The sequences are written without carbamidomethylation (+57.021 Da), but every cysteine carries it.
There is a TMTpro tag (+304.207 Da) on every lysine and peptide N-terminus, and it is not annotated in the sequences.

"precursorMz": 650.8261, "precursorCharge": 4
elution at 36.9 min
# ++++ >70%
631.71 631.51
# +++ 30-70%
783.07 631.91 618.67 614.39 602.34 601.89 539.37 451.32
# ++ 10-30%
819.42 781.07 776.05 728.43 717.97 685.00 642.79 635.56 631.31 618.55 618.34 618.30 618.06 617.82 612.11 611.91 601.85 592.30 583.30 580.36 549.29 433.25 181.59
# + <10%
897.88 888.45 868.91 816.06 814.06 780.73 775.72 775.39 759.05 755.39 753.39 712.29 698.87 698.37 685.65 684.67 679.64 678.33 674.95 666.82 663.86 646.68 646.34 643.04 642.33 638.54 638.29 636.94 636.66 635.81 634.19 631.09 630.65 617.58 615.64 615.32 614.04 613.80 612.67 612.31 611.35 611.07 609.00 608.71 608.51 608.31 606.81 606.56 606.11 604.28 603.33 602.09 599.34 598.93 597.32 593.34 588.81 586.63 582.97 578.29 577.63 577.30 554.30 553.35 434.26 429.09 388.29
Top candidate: EDESKES[Phospho]NQHNYK (near certain, 98%)
Modifications: phosphorylation on S7 | Chemical formula: C89[13C]21H174N23[15N]6O40P | Calculated monoisotopic mass: 2599.2737 Da | Precursor mass error: +0.6 ppm | Share of listed intensity explained: 19% | Backbone bonds with an ion: 10 of 12 | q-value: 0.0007 | Species: Plasmodium falciparum | Observed mass: 2599.275 Da
Explained peaks: 433.25 is y4++, 434.26 is b1, 451.32 is y1, 549.29 is b2, 554.30 is y6++, 588.81 is y7-H3PO4++, 599.34 is b5++, 614.39 is y2, 663.86 is b6++, 678.33 is b3, 684.67 is y11+++, 685.00 is y11+++ 13C, 698.37 is b7-H3PO4++, 698.87 is b7-H3PO4++ 13C, 728.43 is y3, 755.39 is b8-H3PO4++, 819.42 is b9-H3PO4++

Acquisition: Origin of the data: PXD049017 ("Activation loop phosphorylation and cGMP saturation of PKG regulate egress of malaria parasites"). Species sampled: Plasmodium falciparum 3D7. Conditions of this sample: strain: 3D7; material: schizonts; treatment: compound 2 for 2 h then washout for 15 min; extract: phosphopeptides (SMOAC TiO2 and Fe-NTA), high pH reversed-phase fraction; tmt mix: PKG-GFP control, pkg T695A and pkg T695E lines (rapamycin treated), 3 biological x 2 technical replicates; fraction: 4. Enzyme used for proteolysis: trypsin. Spectra were acquired by CID fragmentation; the instrument was Orbitrap Eclipse.